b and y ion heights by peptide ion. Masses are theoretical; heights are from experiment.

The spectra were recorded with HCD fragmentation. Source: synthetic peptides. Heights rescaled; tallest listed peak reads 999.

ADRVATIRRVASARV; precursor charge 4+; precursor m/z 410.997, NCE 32
343.172|428 "b3"
345.224|285 "y3"
347.209|571 "b9 3+"
379.735|143 "y7 2+"
380.232|143 "b10 3+"
400.583|571 "y11 3+"
432.257|999 "y4"
432.921|285 "b12 3+"
433.605|571 "y12 3+"
442.241|571 "b4"
456.600|143 "b13 3+"
503.294|856 "y5"
513.278|571 "b5"
602.362|285 "y6"
614.326|285 "b6"

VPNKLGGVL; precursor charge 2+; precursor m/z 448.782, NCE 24
132.102|50 "y1"
197.128|30 "b2"
333.700|20 "b7 2+"
383.235|40 "b8 2+"
399.248|999 "y8 2+"
586.392|10 "y6"
666.393|40 "b7"
700.435|110 "y7"
765.462|60 "b8"
797.488|150 "y8"

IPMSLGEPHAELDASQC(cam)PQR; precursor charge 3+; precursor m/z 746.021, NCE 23
175.119|70 "y1"
211.144|232 "b2"
342.185|70 "b3"
400.230|163 "y3"
429.217|93 "b4"
481.742|139 "b9 2+"
517.260|93 "b10 2+"
542.301|93 "b5"
560.261|186 "y4"
581.782|256 "b11 2+"
638.324|186 "b12 2+"
688.320|116 "y5"
695.837|209 "b13 2+"
728.365|395 "b7"
731.356|186 "b14 2+"
754.849|999 "y13 2+"
774.872|46 "b15 2+"
775.352|209 "y6"
838.901|93 "b16 2+"
846.389|232 "y7"
847.881|418 "y15 2+"
904.423|209 "y16 2+"
918.916|70 "b17 2+"
947.939|604 "y17 2+"
961.416|209 "y8"
1013.459|534 "y18 2+"
1061.986|256 "y19 2+"
1074.500|116 "y9"
1203.542|93 "y10"
1274.579|70 "y11"

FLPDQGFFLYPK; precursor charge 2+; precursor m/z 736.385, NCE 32
147.113|90 "y1"
244.166|999 "y2"
261.160|190 "b2"
407.229|310 "y3"
520.313|80 "y4"
606.308|849 "y10 2+"
662.850|30 "y11 2+"
667.381|120 "y5"
805.388|140 "b7"
814.450|50 "y6"
871.471|190 "y7"
999.530|170 "y8"
1114.557|230 "y9"
1211.609|310 "y10"

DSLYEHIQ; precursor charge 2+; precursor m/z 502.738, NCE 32
147.076|190 "y1"
203.066|400 "b2"
260.160|140 "y2"
316.150|70 "b3"
345.166|40 "y5 2+"
397.219|460 "y3"
401.708|80 "y6 2+"
526.262|360 "y4"
689.325|999 "y5"
745.315|30 "b6"
802.409|300 "y6"

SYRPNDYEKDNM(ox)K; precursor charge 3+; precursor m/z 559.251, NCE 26
147.113|125 "y1"
326.160|250 "y5 2+"
407.204|125 "b3"
408.191|125 "y3"
472.213|624 "y7 2+"
523.218|250 "y4"
634.781|250 "b10 2+"
635.274|500 "y10 2+"
651.313|250 "y5"
733.326|999 "b6"
780.356|125 "y6"
896.390|250 "b7"
1025.432|250 "b8"

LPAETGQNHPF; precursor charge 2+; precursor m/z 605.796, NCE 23
166.086|40 "y1"
211.144|100 "b2"
263.139|250 "y2"
282.181|50 "b3"
400.198|10 "y3"
411.224|80 "b4"
474.730|60 "b9 2+"
500.728|40 "y9 2+"
512.271|40 "b5"
514.241|20 "y4"
523.257|30 "b10 2+"
549.254|999 "y10 2+"
699.321|80 "y6"
800.369|140 "y7"
811.394|10 "b8"
929.411|80 "y8"
948.453|180 "b9"
1000.448|180 "y9"
1097.501|40 "y10"

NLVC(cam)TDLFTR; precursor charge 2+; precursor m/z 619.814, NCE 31
175.119|40 "y1"
228.134|440 "b2"
276.167|30 "y2"
327.203|230 "b3"
423.235|60 "y3"
456.716|50 "y7 2+"
506.250|20 "y8 2+"
536.319|160 "y4"
651.346|100 "y5"
752.394|270 "y6"
912.424|999 "y7"
1011.493|709 "y8"